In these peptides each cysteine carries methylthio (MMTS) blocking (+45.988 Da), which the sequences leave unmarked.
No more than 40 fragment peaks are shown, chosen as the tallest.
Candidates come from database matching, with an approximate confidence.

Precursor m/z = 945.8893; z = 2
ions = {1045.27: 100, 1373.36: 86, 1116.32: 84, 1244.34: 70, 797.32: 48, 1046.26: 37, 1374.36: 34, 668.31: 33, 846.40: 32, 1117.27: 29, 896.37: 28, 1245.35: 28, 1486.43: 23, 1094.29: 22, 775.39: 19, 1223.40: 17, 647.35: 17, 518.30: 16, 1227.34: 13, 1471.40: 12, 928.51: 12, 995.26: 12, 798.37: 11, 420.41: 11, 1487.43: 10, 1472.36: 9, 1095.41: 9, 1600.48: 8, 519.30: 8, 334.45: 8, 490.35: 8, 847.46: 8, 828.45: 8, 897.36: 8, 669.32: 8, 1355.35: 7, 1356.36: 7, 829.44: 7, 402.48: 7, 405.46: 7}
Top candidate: FADALEQACVECVESGK
Chance of being right: 99%
Elemental formula: C77H123N19O28S4
Mass error: -1.4 ppm
Backbone bonds with an ion: 10 of 16
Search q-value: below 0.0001
Protein match: Isocitrate dehydrogenase [NADP] (BEMITA_LOCUS7222, A0A9P0F4Z7)
Taxon: Bemisia tabaci
Observed mass: 1889.764 Da
Stretches of unproven order: F1-A4, C12-V13, S15-K17
Peak assignments: 420.41 = y4, 490.35 = a5, 518.30 = b5, 647.35 = b6, 668.31 = y6, 669.32 = y6 isotope, 775.39 = b7, 797.32 = y7, 798.37 = y7 isotope, 846.40 = b8, 847.46 = b8 isotope, 896.37 = y8, 897.36 = y8 isotope, 995.26 = b9, 1045.27 = y9, 1046.26 = y9 isotope, 1094.29 = b10, 1095.41 = b10 isotope, 1116.32 = y10, 1117.27 = y10 isotope, 1223.40 = b11, 1227.34 = y11-NH3, 1244.34 = y11, 1245.35 = y11 isotope, 1373.36 = y12, 1374.36 = y12 isotope, 1471.40 = b13, 1472.36 = b13 isotope, 1486.43 = y13, 1487.43 = y13 isotope, 1600.48 = b14

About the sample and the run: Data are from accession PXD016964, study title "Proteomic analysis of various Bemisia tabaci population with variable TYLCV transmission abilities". The biological material was derived from Bemisia tabaci. The sample: material: whole adult insects; medium: cotton seedlings. Proteolytic enzyme: trypsin. Data acquired on LTQ Orbitrap Velos. Fragments were measured at unit resolution, so match them within 0.5 m/z.